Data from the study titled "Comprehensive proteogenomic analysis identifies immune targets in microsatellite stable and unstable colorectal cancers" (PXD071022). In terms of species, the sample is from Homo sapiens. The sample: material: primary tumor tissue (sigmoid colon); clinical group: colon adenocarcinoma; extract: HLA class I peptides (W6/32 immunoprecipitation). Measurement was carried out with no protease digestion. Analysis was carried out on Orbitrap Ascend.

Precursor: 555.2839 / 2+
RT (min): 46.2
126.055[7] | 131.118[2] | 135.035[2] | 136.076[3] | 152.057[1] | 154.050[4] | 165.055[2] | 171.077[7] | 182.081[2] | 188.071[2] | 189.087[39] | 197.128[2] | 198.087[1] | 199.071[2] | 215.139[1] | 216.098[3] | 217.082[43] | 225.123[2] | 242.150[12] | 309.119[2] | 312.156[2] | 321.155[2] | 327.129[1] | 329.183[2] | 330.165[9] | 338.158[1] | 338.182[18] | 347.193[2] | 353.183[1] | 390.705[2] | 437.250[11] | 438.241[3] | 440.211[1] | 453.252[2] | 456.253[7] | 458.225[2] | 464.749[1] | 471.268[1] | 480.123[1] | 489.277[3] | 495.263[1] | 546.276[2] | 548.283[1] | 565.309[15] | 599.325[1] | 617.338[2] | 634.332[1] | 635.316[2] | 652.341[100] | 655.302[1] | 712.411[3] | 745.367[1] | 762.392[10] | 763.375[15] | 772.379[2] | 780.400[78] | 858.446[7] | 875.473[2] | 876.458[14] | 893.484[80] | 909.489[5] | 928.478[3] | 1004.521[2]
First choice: SELQSQVRY [very strong, 99%]
Molecular formula: C47H76N14O17; Monoisotopic mass: 1108.5513 Da; Precursor error: +1.8 ppm; Explained intensity: 87%; Bonds covered: 7 of 8; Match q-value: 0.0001
Interpreted peaks: {"136.076": "imm(Y)", "182.081": "y1", "189.087": "a2", "198.087": "QS-H2O internal", "199.071": "b2-H2O", "216.098": "QS internal", "217.082": "b2", "242.150": "LQ internal", "312.156": "b3-H2O", "321.155": "y2-NH3", "329.183": "LQS internal", "330.165": "b3", "338.182": "y2", "390.705": "y6(2+)", "437.250": "y3", "438.241": "y7-H2O(2+)", "440.211": "b4-H2O", "458.225": "b4", "464.749": "b8(2+)", "471.268": "SQVR internal", "546.276": "p-H2O(2+)", "548.283": "y4-NH3", "565.309": "y4", "634.332": "y5-H2O", "635.316": "y5-NH3", "652.341": "y5", "655.302": "b6-H2O", "762.392": "y6-H2O", "763.375": "y6-NH3", "772.379": "b7", "780.400": "y6", "875.473": "y7-H2O", "876.458": "y7-NH3", "893.484": "y7", "928.478": "b8", "1004.521": "y8-H2O"}